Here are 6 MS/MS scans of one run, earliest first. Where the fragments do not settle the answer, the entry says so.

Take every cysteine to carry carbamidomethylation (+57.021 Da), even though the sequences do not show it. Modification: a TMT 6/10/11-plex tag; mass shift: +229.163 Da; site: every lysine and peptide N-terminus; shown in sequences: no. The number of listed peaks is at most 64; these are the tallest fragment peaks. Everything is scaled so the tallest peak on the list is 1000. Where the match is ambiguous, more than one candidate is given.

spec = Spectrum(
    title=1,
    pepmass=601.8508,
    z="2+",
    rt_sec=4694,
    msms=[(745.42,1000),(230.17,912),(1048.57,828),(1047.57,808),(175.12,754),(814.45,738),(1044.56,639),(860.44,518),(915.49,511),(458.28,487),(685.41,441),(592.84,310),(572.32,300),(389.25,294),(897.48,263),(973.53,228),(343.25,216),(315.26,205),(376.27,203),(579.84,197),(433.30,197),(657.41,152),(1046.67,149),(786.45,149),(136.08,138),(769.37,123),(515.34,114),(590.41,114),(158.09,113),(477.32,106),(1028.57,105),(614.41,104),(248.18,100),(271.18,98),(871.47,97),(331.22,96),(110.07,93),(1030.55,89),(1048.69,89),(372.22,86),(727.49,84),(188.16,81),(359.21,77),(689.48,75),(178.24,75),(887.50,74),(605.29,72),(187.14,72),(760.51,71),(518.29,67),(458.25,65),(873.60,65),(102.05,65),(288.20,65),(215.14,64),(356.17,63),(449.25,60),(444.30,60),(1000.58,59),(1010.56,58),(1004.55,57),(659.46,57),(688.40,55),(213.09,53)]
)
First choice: IDGGLETLR (prob. 99%)
Marked peaks:
imm(E) 102.05
y1-NH3 158.09
y1 175.12
TL-CO internal 187.14
TL internal 215.14
cleaved tag 230.17
y2-NH3 271.18
y2 288.20
a1 315.26
b1 343.25
y3-NH3 372.22
y3 389.25
b2 458.28
y4 518.29
b4 572.32
parent-H2O 2+ 592.84
a5 657.41
b5 685.41
y6 688.40
y7 745.42
a6 786.45
b6 814.45
y8 860.44
a7 887.50
b7-H2O 897.48
b7 915.49
a8 1000.58
b8-H2O 1010.56
b8 1028.57

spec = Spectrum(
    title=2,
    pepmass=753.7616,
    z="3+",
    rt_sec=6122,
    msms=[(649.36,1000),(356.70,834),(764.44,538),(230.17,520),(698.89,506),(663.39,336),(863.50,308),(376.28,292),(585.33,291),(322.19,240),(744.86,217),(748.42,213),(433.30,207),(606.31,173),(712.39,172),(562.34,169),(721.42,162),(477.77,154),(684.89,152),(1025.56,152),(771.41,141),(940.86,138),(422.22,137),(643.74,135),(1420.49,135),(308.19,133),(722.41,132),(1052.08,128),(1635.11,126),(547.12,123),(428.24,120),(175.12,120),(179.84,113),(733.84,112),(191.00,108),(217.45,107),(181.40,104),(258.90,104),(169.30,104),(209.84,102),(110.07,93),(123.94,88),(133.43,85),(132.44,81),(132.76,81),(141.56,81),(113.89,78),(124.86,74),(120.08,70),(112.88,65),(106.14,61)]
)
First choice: NRPN(deam)SGSLIQVVTTEGK (prob. 65%); alternatively N(deam)RPNSGSLIQVVTTEGK (prob. 35%)
Marked peaks under the best match:
cleaved tag 230.17
b4 2+ 356.70
y1 376.28
y2 433.30
y3 562.34
b9 2+ 585.33
b10 2+ 649.36
y4 663.39
b11 2+ 698.89
b4 712.39
y12-NH3 2+ 722.41
b12 2+ 748.42
y5 764.44
y6 863.50

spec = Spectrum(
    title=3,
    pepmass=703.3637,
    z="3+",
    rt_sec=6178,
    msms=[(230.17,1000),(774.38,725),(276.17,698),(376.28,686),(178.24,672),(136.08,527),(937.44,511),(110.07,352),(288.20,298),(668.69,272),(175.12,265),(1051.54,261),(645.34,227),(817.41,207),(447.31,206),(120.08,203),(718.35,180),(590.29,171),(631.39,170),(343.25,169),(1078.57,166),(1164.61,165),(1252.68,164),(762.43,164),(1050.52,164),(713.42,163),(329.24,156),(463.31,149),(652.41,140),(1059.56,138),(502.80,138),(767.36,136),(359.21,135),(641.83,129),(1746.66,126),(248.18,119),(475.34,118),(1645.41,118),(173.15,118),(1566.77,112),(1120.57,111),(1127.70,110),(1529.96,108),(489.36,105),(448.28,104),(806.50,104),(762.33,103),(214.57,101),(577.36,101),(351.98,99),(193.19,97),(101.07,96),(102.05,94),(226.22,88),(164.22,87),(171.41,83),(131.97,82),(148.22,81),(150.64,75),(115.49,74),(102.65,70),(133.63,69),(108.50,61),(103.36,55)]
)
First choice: ESQAEYLLQVQAQN(deam)TR (prob. 95%)
Marked peaks:
imm(Q) 101.07
imm(E) 102.05
imm(Y) 136.08
y1 175.12
cleaved tag 230.17
y2 276.17
b1 359.21
y5 590.29
b4 645.34
y6 718.35
b5 774.38
y7 817.41
b6 937.44
b7 1050.52

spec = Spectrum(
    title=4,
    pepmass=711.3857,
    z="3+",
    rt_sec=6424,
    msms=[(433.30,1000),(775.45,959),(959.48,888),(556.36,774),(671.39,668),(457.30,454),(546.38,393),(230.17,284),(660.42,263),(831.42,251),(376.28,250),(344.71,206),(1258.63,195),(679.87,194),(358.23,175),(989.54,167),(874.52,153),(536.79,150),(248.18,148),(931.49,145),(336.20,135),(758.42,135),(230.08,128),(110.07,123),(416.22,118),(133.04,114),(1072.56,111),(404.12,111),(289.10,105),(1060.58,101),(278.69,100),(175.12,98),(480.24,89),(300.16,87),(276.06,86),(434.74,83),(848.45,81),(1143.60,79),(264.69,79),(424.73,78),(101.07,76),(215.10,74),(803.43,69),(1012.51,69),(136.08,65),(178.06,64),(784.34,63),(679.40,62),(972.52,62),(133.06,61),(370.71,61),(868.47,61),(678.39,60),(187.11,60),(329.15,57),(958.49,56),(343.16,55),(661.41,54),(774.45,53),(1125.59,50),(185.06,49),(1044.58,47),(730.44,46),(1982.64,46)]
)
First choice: QVVDCQLADVN(deam)NIGK (prob. 60%); alternatively QVVDCQLADVNN(deam)IGK (prob. 35%)
Marked peaks under the best match:
imm(Q) 101.07
imm(C(cam)) 133.04
VD-CO internal 187.11
VD internal 215.10
N(deam)N internal 230.08
cleaved tag 230.17
DC internal 276.06
CQ internal 289.10
LAD internal 300.16
VN(deam)N internal 329.15
N(deam)NI internal 343.16
b1 358.23
y1 376.28
DCQ internal 404.12
y2 433.30
b2 457.30
y3 546.38
b3 556.36
y4 660.42
b4 671.39
y5-NH3 758.42
y5 775.45
a5 803.43
b5 831.42
y6 874.52
a6 931.49
b6 959.48
y7-NH3 972.52
y7 989.54
y8 1060.58
b7 1072.56
b8-H2O 1125.59
b8 1143.60
b9 1258.63

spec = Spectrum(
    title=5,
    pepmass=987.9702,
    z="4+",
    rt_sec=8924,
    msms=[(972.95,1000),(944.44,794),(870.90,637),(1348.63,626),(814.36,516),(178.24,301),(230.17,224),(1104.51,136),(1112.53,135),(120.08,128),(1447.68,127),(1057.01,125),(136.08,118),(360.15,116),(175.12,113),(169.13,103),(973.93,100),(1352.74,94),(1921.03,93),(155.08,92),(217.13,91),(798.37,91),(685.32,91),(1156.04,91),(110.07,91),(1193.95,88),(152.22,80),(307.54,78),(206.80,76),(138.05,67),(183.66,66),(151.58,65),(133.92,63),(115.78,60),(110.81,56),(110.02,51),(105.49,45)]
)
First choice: DESCCMKEEIFGPVTCVVPFDSEEEVIQR at M+1 (prob. 90%)
Marked peaks:
imm(F) 120.08
GP internal 155.08
y1 175.12
cleaved tag 230.17
PFD internal 360.15
b7 2+ 685.32
b9 2+ 814.36
b10 2+ 870.90
b11 2+ 944.44
b12 2+ 972.95
y9 1104.51
b15-H2O 2+ 1112.53
y11 1348.63

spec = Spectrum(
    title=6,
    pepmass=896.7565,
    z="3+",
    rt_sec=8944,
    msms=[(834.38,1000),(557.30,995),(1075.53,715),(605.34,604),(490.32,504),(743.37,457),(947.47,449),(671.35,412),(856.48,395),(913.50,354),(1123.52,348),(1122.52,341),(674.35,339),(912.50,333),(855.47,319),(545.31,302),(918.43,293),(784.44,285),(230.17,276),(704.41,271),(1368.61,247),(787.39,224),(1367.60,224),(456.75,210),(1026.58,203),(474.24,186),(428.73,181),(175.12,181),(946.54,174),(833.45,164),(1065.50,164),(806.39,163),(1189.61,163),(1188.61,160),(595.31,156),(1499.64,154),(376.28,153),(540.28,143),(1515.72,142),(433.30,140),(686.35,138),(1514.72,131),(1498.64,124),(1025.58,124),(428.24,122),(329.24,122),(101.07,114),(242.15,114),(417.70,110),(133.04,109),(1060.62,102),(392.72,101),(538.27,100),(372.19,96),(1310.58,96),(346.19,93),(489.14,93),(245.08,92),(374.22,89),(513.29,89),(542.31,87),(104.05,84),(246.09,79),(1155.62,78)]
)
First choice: VTDECIQIMGGMGFMTEPGVER at M+2 (prob. 99%)
Marked peaks:
imm(Q) 101.07
imm(M) 104.05
imm(C(cam)) 133.04
y1 175.12
cleaved tag 230.17
IQ internal 242.15
DE internal 245.08
MGG internal 246.09
b1 329.24
y5-NH3 540.28
b3 545.31
y5 557.30
b4 674.35
y6 686.35
y7 787.39
a5 806.39
b5 834.38
y8 918.43
b6 947.47
y9 1065.50
b7 1075.53
y10 1122.52
y10 13C 1123.52
b8 1188.61
b8 13C 1189.61
y12 1310.58
y13 1367.60
y13 13C 1368.61
y14 1498.64
y14 13C 1499.64

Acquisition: Taxon: Felis catus. Recorded for this sample: material: kidney cortex. Proteins were digested with trypsin. Instrument for these spectra: Orbitrap Fusion Lumos.